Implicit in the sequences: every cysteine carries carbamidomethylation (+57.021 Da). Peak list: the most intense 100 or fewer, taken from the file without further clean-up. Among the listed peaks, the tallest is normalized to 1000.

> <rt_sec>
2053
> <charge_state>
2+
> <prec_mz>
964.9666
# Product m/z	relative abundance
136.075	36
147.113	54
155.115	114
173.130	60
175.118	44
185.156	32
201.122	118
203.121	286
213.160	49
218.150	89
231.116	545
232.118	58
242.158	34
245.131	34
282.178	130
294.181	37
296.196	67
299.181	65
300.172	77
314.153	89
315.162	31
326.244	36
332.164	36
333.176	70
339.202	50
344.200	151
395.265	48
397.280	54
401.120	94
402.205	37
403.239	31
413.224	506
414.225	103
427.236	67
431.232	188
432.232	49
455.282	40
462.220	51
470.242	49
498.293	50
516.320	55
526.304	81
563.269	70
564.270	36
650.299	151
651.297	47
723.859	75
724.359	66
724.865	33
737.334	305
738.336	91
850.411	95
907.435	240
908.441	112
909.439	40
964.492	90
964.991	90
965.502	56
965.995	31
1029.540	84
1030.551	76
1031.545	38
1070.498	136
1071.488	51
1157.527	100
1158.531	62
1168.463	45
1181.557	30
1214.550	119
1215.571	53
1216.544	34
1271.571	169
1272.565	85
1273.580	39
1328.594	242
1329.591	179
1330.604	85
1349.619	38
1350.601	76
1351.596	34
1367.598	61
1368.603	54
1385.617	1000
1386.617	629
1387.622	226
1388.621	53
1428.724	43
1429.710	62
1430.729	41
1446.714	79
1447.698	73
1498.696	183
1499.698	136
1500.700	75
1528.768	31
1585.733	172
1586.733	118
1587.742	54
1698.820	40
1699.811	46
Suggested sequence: VMLSIGGGGSYGLSSTEDAK
Est. probability: 0.99
Molecular formula: C81H133N21O31S
Calculated mass: 1927.9197 Da
Error: -0.5 ppm
Intensity explained: 75%
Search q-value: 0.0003
Residues whose order the peaks leave open: V1-M2
Peak labels: 136.075 -> imm Y | 147.113 -> y1+ | 201.122 -> y2-NH3+ | 203.121 -> a2+ | 218.150 -> y2+ | 231.116 -> b2+ | 232.118 -> b2+ 13C | 245.131 -> int. ML | 314.153 -> int. MLS-H2O | 315.162 -> y3-H2O+ | 332.164 -> int. MLS | 333.176 -> y3+ | 344.200 -> b3+ | 403.239 -> a4+ | 413.224 -> b4-H2O+ | 414.225 -> b4-H2O+ 13C | 431.232 -> b4+ | 432.232 -> b4+ 13C | 462.220 -> y4+ | 526.304 -> b5-H2O+ | 563.269 -> y5+ | 564.270 -> y5+ 13C | 650.299 -> y6+ | 651.297 -> y6+ 13C | 737.334 -> y7+ | 738.336 -> y7+ 13C | 850.411 -> y8+ | 907.435 -> y9+ | 908.441 -> y9+ 13C | 909.439 -> y9+ 13C2 | 1070.498 -> y10+ | 1157.527 -> y11+ | 1158.531 -> y11+ 13C | 1214.550 -> y12+ | 1271.571 -> y13+ | 1272.565 -> y13+ 13C | 1328.594 -> y14+ | 1329.591 -> y14+ 13C | 1330.604 -> y14+ 13C2 | 1367.598 -> y15-H2O+ | 1368.603 -> y15-H2O+ 13C | 1385.617 -> y15+ | 1386.617 -> y15+ 13C | 1387.622 -> y15+ 13C2 | 1388.621 -> y15+ 13C3 | 1498.696 -> y16+ | 1499.698 -> y16+ 13C | 1500.700 -> y16+ 13C2 | 1585.733 -> y17+ | 1586.733 -> y17+ 13C | 1587.742 -> y17+ 13C2 | 1698.820 -> y18+ | 1699.811 -> y18+ 13C

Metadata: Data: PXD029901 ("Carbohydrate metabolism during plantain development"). This sample is of Musa AAB Group origin. Experimental condition: material: fruit pulp; extract: phenol extraction, ammonium acetate precipitation, tryptic digest. Digestion was done with trypsin. Which instrument? Q Exactive.